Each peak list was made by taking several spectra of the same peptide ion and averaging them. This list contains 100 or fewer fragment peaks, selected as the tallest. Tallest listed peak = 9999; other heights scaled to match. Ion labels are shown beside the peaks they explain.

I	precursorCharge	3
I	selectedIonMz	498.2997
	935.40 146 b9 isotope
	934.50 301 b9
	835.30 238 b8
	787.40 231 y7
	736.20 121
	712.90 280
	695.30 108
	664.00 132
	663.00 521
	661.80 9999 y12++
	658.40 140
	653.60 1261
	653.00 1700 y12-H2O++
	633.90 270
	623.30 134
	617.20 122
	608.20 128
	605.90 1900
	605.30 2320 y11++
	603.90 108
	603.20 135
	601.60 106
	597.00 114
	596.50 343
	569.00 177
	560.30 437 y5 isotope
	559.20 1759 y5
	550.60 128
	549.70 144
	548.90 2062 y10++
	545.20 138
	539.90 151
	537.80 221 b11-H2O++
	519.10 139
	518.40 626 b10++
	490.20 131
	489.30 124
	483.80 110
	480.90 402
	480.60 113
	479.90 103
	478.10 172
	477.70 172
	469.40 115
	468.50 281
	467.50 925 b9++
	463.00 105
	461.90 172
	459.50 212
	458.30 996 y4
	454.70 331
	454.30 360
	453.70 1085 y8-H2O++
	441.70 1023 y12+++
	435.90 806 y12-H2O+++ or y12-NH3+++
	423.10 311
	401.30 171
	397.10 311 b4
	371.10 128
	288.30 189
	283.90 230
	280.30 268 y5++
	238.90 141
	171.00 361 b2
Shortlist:
1) AVILTAHEVTGLIR (prob. 99%)
Modified residues: none; Share of listed intensity explained: 70%; Cleavages seen: 7 of 13; Protein: Anaerobic glycerol-3-phosphate dehydrogenase subunit A (glpA, P0A9C0); Species: Escherichia coli

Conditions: Biological source: Escherichia coli. Acquired with CID fragmentation. Fragment masses are of low resolution, good to about 0.5 m/z.